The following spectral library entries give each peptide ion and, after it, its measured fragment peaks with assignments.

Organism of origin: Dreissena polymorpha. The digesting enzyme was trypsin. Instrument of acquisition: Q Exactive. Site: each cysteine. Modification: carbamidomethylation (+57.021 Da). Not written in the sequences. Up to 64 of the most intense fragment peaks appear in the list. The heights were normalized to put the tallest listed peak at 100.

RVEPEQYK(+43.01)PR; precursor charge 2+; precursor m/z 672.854
104.053 1
110.072 13
112.087 3 immonium R-NH3
115.087 2
127.086 3
129.102 7
136.075 4 immonium Y
140.082 2
147.113 1
157.108 5 y1-H2O
158.093 2 y1-NH3
169.134 1
175.119 6 y1
197.129 1
211.156 3
212.139 2
213.914 2
239.150 2 b2-NH3
255.145 8 y2-NH3
272.172 3 y2
357.224 2 a3
368.194 2 b3-NH3
385.219 10 b3
390.211 2
594.295 1
611.312 4 b5
634.329 2
642.303 2
642.839 20
651.351 100
655.826 6
662.327 2
663.330 2
664.341 39 precursor-NH3^2+
691.390 3
734.393 2 y5
739.373 3 b6
741.362 2
793.365 1
794.372 1
828.392 5
874.433 2
902.438 3 b7
917.483 10
919.463 6
943.452 3
949.459 2
950.463 3
960.491 4 y7
965.453 1
966.459 2
1020.527 2
1021.540 4
1022.531 2
1028.518 2
1030.531 4
1046.524 2
1048.539 1
1049.528 2
1056.514 3 b8-NH3
1073.540 2 b8
1145.599 4
1171.581 1 y9-NH3
1242.660 2
Posterior probability: 90%